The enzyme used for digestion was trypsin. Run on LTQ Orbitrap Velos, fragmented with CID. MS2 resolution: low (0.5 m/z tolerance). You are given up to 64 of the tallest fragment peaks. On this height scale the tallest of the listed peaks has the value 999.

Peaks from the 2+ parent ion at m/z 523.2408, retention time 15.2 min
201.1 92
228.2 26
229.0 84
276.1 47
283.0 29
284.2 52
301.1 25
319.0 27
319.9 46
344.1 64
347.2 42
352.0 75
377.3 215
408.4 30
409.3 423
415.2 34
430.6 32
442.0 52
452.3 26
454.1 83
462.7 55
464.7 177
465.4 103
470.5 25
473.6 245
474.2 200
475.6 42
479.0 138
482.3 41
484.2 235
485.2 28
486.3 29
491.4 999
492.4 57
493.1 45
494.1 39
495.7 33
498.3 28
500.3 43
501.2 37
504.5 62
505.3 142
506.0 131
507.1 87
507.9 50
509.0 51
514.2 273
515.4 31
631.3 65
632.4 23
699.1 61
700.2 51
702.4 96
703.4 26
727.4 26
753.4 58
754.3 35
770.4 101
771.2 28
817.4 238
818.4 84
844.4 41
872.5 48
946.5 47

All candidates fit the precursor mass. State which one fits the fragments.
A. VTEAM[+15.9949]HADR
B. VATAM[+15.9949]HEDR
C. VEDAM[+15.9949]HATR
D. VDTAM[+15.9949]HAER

C
Matched b and y ions by option: 4 for A, 4 for B, 15 for C and 2 for D.

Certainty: 98%
Peak assignments: 409.3 [y7^2+]; 514.2 [parent-H2O^2+]; 473.6 [y8^2+]; 817.4 [y7]; 484.2 [y4]; 464.7 [y8-H2O^2+]; 770.4 [b7]; 702.4 [y6]; 201.1 [a2]; 818.4 [y7 isotope]; 229.0 [b2]; 631.3 [y5]; 344.1 [b3]; 276.1 [y2]; 347.2 [y3]; 415.2 [b4]; 771.2 [b7 isotope]; 485.2 [y4 isotope]; 703.4 [y6 isotope]; 632.4 [y5 isotope]